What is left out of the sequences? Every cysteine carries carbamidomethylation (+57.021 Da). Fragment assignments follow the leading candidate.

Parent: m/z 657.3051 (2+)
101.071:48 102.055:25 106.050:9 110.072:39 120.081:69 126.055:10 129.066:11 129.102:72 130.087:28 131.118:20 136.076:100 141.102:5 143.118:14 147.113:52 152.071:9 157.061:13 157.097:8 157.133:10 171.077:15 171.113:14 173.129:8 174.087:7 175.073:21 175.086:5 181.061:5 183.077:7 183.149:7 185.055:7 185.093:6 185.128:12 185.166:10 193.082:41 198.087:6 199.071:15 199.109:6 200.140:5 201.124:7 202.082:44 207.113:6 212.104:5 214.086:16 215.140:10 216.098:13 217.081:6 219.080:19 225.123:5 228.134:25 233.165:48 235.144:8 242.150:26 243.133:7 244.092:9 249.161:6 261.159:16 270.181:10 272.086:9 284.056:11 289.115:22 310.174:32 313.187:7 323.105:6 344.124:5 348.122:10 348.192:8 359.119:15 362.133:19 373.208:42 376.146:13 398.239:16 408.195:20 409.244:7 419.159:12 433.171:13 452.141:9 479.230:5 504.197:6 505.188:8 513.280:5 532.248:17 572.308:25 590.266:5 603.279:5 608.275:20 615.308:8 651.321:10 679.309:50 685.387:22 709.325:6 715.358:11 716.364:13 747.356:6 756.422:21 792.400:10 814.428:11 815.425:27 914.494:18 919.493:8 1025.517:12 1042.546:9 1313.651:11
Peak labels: imm(F) at 120.081, b6 at 679.309, imm(Q) at 101.071, a2 at 233.165, y2 at 193.082, imm(E) at 102.055, y3-H2O at 289.115, y2-H2O at 175.073, b3 at 408.195, b5 at 608.275, b2 at 261.159, y4-H2O at 376.146, M(+15.99)AEA internal at 419.159, a6 at 651.321, b7 at 792.400, M(+15.99)AE internal at 348.122, y1 at 106.050, y5-NH3 at 505.188, ALQ internal at 313.187, y5-H2O at 504.197, b4 at 479.230, b5-H2O at 590.266
Hits: {"LFM(+15.99)AEALQSNSS": 0.99}
Modifications: oxidation on M3; Matched intensity: 29%; Bond coverage: 8 of 11; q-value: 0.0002; Observed mass: 1312.596 Da

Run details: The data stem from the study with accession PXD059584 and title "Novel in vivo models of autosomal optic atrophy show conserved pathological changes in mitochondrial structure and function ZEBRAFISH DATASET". The sample originates from Danio rerio. The sample: material: larval heads. The enzyme used for digestion was trypsin. Recorded on Q Exactive. Where isotope peaks gave a fragment's charge, it was converted to its singly charged m/z.